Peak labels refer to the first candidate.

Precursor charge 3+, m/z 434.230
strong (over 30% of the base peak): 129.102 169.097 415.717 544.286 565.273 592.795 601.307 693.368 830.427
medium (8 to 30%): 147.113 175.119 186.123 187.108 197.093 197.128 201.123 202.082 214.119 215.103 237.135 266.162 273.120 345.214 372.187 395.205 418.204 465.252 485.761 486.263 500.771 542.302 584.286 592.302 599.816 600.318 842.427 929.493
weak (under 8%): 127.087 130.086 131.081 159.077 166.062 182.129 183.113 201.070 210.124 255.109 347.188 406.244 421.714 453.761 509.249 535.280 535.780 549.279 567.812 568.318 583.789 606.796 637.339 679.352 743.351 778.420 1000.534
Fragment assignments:
| m/z | ion |
|---|---|
| 175.12 | y1+ +R |
| 418.20 | y3+ +NE |
| 565.27 | y4+ +F |
| 693.37 | y5+ +K |
| 347.19 | y5++ |
| 830.43 | y6+ +H |
| 415.72 | y6++ |
| 929.49 | y7+ +V |
| 465.25 | y7++ |
| 1000.53 | y8+ +A |
| 500.77 | y8++ |
| 544.29 | y9++ +S |
| 601.31 | y10++ +N |
| 214.12 | b2+ +VN |
| 372.19 | b4+ +SA |
| 535.28 | y9-H2O++ |
| 592.30 | y10-H2O++ |
| 592.80 | y10-NH3++ |
| 197.09 | b2-NH3+ |
| 186.12 | a2+ |
| 131.08 | int SA-CO |
| 159.08 | int SA |
| 202.08 | int NS |
| 237.14 | int VH |
| 255.11 | int NSA-H2O |
| 266.16 | int HK |
| 273.12 | int NSA |
| 395.21 | int SAVH |
| 535.78 | y9-H2O++ 13C |
Top candidate: VNSAVHKFNER
P(correct): 99%
Close rivals: n/a
PTMs: none
Theoretical neutral mass: 1299.6684 Da
Explained intensity: 69%
Bonds covered: 9 of 10
Source protein: Cystatin kininogen-type domain-containing protein (kng1, A0A8P4KQN8)

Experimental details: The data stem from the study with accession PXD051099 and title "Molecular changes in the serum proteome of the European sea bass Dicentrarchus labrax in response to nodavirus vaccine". The sample under study is from Dicentrarchus labrax. Sample conditions: material: blood serum. The sample was digested using trypsin. Measurements were performed with Orbitrap Exploris 480 as the instrument.